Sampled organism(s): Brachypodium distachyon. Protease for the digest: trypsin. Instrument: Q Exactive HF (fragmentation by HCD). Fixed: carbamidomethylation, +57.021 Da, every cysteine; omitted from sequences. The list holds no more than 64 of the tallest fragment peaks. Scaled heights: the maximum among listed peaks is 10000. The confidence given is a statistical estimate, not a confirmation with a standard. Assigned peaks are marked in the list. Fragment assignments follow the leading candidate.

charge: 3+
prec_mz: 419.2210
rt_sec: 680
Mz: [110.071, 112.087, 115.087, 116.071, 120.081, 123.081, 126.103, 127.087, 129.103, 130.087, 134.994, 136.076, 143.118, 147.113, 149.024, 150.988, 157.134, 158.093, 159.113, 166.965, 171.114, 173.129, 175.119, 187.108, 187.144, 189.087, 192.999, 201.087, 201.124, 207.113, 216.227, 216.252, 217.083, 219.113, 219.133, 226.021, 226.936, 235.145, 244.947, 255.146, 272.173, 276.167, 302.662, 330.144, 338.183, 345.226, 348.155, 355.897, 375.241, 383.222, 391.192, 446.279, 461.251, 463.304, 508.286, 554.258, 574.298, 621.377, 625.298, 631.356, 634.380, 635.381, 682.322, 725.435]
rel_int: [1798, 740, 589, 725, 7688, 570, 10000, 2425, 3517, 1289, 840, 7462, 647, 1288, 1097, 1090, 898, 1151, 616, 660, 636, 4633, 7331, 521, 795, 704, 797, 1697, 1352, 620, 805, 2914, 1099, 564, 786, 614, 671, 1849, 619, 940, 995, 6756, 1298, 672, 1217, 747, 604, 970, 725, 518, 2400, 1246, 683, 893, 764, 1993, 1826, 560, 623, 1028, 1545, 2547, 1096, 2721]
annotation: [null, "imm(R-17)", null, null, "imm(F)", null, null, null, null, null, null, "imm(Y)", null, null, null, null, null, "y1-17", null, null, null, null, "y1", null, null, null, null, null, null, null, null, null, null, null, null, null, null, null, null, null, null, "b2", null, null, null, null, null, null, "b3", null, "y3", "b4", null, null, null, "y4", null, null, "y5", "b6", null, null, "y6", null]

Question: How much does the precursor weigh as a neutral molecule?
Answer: 1254.641 Da, calculated as (m/z − 1.00728) × 3.

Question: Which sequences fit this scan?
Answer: KFVAQGAYDTR - very strong